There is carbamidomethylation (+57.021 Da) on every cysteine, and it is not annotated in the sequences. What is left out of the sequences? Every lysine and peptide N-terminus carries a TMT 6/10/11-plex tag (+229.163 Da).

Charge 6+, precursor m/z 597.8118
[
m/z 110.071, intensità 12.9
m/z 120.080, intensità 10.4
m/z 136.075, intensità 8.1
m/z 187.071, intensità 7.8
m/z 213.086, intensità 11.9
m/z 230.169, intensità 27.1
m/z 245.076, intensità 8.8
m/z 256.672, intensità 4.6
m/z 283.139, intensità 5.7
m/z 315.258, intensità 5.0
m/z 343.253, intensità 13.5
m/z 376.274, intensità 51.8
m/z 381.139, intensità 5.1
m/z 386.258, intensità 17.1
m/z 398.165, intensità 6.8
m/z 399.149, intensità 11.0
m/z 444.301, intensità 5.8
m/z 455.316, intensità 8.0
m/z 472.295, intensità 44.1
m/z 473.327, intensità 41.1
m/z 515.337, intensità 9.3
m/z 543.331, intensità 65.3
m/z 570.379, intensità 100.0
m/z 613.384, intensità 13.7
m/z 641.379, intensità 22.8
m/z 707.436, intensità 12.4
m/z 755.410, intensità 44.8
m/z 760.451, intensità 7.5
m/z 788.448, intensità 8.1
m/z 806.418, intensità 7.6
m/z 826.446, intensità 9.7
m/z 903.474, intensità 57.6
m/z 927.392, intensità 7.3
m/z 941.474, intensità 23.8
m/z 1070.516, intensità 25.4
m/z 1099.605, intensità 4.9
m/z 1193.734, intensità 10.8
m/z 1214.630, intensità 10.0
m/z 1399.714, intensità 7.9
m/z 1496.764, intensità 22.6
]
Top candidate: LEAPDADELPKGEFDPGQDTYQHPPK
Est. probability: 99%
PTMs: only the fixed ones
Elemental formula: C152[13C]12H248N35[15N]3O51
Organism: Homo sapiens
Residues whose order the peaks leave open: P4-D5, L9-D15, G17-Q18, T20-Q22
Peak labels:
- 376.274: y(1)
- 473.327: y(2)
- 570.379: y(3)
- 707.436: y(4)
- 1099.605: y(7)
- 1214.630: y(8)
- 1399.714: y(10)
- 1496.764: y(11)
- 343.253: b(1)
- 472.295: b(2)
- 543.331: b(3)
- 755.410: b(5)
- 826.446: b(6)
- 941.474: b(7)
- 1070.516: b(8)
- 455.316: y(2)-18
- 315.258: a(1)
- 444.301: a(2)
- 515.337: a(3)
- 187.071: internal-DA
- 213.086: internal-PD
- 245.076: internal-DE
- 283.139: internal-PGQ
- 398.165: internal-DPGQ
- 399.149: internal-PDAD
- 641.379: internal-PKGE
- 788.448: internal-PKGEF
- 903.474: internal-PKGEFD
- 110.071: immonium H
- 120.080: immonium F
- 136.075: immonium Y
- 230.169: cleaved tag

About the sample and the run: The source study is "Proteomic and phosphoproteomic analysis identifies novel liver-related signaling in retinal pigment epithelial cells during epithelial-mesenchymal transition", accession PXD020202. organism=Homo sapiens. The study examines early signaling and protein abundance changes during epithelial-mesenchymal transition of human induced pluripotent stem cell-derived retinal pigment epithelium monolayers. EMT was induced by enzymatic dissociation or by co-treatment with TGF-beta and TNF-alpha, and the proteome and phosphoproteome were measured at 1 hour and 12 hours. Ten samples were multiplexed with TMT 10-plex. The sample: strain: hiPSC-derived retinal pigment epithelium (from IMR-90 fibroblast iPSCs); material: cells. Proteolysis: trypsin. The mass spectrometer was Q Exactive. The software merged each recognised isotope cluster into one peak at charge 1.